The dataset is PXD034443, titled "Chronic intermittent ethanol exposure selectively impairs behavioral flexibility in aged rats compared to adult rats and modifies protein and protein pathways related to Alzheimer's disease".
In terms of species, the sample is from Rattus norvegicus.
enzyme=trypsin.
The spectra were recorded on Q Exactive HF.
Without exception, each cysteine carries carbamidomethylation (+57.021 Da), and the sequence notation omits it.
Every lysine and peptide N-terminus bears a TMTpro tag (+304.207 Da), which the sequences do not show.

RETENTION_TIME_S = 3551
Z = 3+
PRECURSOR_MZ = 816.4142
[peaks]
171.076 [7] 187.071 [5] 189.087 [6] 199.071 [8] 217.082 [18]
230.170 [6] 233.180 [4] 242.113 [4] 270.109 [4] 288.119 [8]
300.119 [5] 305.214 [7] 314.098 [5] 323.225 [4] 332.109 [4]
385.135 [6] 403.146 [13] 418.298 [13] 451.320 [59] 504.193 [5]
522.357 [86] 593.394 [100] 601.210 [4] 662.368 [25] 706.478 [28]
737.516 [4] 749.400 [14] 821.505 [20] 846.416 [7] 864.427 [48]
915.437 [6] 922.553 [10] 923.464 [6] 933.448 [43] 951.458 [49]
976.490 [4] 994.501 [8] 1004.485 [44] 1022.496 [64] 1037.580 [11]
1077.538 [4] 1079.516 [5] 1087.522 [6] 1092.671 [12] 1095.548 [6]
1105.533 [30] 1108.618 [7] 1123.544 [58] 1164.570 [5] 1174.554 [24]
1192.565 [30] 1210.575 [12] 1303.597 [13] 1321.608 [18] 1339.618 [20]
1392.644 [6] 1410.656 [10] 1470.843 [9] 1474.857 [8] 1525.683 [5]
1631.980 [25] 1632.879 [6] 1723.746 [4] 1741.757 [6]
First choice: LEDSDSATSEADTDIAAK [almost certain, 99%]
Modifications: only the fixed ones
Elemental formula: C89[13C]14H169N21[15N]4O42
Bonds covered: 16 of 17
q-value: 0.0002
Protein: Centrosomal protein of 41 kDa (Cep41, Q4KM37)
Residues: 57-74
Precursor neutral mass: 2446.221 Da
Order not fixed by the main ion series: E2-D3
Assigned peaks:
451.32,y1
522.36,y2
593.39,y3
706.48,y4
821.51,y5
922.55,y6
1037.58,y7
1108.62,y8
418.30,b1
662.37,b3
749.40,b4
864.43,b5
951.46,b6
1022.50,b7
1123.54,b8
1210.58,b9
1339.62,b10
1410.66,b11
1525.68,b12
1741.76,b14
846.42,b5-H2O
933.45,b6-H2O
1004.49,b7-H2O
1105.53,b8-H2O
1192.57,b9-H2O
1321.61,b10-H2O
1392.64,b11-H2O
1723.75,b14-H2O
923.46,a6
994.50,a7
1095.55,a8
171.08,internal TS-H2O
187.07,internal AD
189.09,internal TS
199.07,internal SE-H2O
217.08,internal SE
270.11,internal SEA-H2O
288.12,internal SEA
314.10,internal EDS-H2O
332.11,internal EDS
403.15,internal SEAD
305.21,cleaved tag